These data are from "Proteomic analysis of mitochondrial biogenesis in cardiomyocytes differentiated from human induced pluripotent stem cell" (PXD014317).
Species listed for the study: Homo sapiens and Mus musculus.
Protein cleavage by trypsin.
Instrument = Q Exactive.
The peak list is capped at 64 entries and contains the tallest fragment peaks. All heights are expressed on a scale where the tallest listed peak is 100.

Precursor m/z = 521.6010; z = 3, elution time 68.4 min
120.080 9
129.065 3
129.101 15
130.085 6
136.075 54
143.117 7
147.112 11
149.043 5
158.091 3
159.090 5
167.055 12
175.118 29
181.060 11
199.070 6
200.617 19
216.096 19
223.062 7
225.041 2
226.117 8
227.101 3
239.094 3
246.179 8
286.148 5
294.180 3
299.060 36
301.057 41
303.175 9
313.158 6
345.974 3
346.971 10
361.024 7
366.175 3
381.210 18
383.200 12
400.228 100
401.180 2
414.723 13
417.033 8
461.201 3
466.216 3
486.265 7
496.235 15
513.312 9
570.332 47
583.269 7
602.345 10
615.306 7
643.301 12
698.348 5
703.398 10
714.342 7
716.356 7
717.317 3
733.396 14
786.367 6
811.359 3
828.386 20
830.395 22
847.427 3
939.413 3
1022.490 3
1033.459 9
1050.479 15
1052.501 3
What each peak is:
136.075,Y immonium
158.091,y1-17
175.118,y1
200.617,y3^2
216.096,TN internal
226.117,PQ internal
286.148,y2-17
303.175,y2
383.200,y3-17
400.228,y3
486.265,b4
513.312,y4
570.332,y5
615.306,b5
698.348,b6-18
716.356,b6
733.396,y6
830.395,b7
1022.490,a9
1033.459,b9-17
1050.479,b9
Plausible peptides:
* LTRDETNYGIPQR - almost certain
Modifications: none
Mass error: -2.4 ppm
Backbone bonds with an ion: 9 of 12
From protein: Small ribosomal subunit protein RACK1 (RACK1, P63244)
Residues: 45-57
Neutral mass: 1561.781 Da